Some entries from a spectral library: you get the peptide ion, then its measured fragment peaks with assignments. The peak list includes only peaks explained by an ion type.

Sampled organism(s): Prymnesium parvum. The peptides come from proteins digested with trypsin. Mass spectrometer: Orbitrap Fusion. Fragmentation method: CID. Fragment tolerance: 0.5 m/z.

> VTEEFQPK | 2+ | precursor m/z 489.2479
147.20	35 = y1
173.21	90 = a2
201.17	177 = b2
244.13	97 = y2
312.17	61 = b3-H2O
330.19	65 = b3
372.19	55 = y3
459.25	55 = b4
480.29	1000 = parent-H2O++
519.30	121 = y4
630.32	201 = y5-H2O
648.42	288 = y5
649.41	33 = y5 13C
716.34	37 = b6-H2O
760.44	67 = y6-NH3
777.39	601 = y6
778.36	35 = y6 13C
878.35	57 = y7
Estimated probability: 99%

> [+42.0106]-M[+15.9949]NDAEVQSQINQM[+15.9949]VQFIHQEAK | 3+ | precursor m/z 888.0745
419.08	264 = b3
490.21	413 = b4
601.19	65 = b5-H2O
612.37	102 = y5
619.18	505 = b5
701.24	92 = b6-NH3
718.23	532 = b6
744.87	256 = y12++
801.39	207 = y13++
825.15	598 = y21+++
865.45	172 = y14++
900.14	84 = y15-H2O++
908.97	641 = y15++
933.38	77 = b8
973.02	1000 = y16++
1022.55	744 = y17++
1087.09	399 = y18++
1122.52	500 = y19++
1174.56	111 = b10
1179.94	79 = y20++
1237.16	556 = y21++
Estimated probability: 99%